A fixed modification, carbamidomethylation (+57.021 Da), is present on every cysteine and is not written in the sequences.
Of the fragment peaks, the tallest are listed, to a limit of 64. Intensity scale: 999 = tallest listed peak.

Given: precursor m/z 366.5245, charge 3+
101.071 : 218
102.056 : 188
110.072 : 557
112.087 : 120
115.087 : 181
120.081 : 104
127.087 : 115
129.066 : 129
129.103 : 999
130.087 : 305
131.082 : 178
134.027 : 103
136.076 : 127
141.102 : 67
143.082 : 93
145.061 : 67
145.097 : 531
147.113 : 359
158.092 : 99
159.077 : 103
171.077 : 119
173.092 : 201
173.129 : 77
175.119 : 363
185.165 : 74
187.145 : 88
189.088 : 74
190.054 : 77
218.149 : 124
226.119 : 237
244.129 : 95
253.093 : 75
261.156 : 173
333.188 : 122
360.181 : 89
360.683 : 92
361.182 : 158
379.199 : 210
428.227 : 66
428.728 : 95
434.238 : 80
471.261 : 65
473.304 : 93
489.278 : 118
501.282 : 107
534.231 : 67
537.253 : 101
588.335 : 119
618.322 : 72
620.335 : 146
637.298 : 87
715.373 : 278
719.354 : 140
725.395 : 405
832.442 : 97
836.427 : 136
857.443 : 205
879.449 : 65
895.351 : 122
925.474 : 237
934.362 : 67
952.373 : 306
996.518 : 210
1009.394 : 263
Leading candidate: TAAEHDLVNK
Match probability: 99%
Modified residues: none
Chemical formula: C46H76N14O17
Mass error: +0.3 ppm
From protein: ODAD1 central coiled coil region domain-containing protein (Tb07.10C21.340, Q582I1)
Location: 312-321
Measured neutral mass: 1096.552 Da
Residues whose order the peaks leave open: L7-V8
Fragment assignments: 102.056: imm E, 110.072: imm H, 129.103: y1-H2O, 130.087: y1-NH3, 131.082: y2++, 145.097: a2, 147.113: y1, 173.092: b2, 226.119: b3-H2O, 244.129: b3, 261.156: y2, 473.304: y4, 588.335: y5, 725.395: y6, 836.427: y7-H2O, 925.474: y8, 996.518: y9

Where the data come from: The sample was obtained from Trypanosoma brucei. Recorded for this sample: material: cells; time: bloodstream form. The protease used was trypsin. Measured on Q Exactive. Processing: isotope clusters collapsed and converted to charge 1; other peaks left as measured.